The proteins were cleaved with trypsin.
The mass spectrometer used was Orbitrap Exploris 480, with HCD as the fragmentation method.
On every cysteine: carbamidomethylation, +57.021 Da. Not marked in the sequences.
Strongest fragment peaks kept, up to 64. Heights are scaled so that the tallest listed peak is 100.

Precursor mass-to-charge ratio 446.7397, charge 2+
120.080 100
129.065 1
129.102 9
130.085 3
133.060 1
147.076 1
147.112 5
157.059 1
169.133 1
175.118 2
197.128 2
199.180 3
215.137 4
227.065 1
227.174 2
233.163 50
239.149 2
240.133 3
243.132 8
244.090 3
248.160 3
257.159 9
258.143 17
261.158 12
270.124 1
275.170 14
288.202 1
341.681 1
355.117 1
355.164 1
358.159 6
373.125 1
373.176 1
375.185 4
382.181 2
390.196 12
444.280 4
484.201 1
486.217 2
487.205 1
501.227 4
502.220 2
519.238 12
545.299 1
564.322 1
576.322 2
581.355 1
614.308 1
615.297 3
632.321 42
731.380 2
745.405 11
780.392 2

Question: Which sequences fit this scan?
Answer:
1) FLLEDQK - very high

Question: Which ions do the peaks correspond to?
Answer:
imm(F) 120.080
y(1)-18 129.102
y(1)-17 130.085
y(1) 147.112
int. LL-28 199.180
int. LE-28 215.137
int. LL 227.174
a(2) 233.163
int. LE 243.132
int. DQ 244.090
y(2)-18 257.159
y(2)-17 258.143
b(2) 261.158
y(2) 275.170
int. LED 358.159
y(3) 390.196
int. LEDQ 486.217
y(4)-18 501.227
y(4) 519.238
y(5)-18 614.308
y(5)-17 615.297
y(5) 632.321
y(6) 745.405

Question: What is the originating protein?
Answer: Phosphatidylinositol-3,5-bisphosphate 3-phosphatase MTMR6 (MTMR6, Q9Y217), residues 460 to 466.

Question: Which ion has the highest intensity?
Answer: mz=120.080; ion=imm(F); description=the immonium ion of phenylalanine

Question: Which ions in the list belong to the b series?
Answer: b2.